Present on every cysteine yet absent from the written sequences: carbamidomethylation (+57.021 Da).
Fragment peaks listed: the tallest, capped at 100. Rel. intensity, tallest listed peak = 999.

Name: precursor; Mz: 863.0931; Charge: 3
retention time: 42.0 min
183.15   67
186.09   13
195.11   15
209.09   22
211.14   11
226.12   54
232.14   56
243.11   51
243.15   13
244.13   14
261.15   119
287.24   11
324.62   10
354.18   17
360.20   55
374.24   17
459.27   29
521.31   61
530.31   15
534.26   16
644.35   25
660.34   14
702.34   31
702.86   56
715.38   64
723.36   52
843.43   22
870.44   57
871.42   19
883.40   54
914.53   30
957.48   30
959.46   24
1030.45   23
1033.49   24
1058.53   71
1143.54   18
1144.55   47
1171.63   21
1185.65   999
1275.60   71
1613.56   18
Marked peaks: y2 +GR 232.14, y3 +Q 360.20, y4 +V 459.27, y5 +A 530.31, y6 +N 644.35, y7 +A 715.38, y8 +Q 843.43, y9 +N 957.48, y10 +T 1058.53, y11 +L 1171.63
Top candidate: NPISGSAFNNATGGQLTNQANAVQGR
Conf.: 90%
Modifications: none | Precursor mass error: +1.5 ppm | Protein: Outer membrane protein (EGW01_05825, A0A3N5CJX6) | Protein positions: 276-301

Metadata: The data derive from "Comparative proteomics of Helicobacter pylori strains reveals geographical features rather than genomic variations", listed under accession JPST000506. Conditions of this sample: organism: Helicobacter pylori. Digestion of the proteins employed trypsin.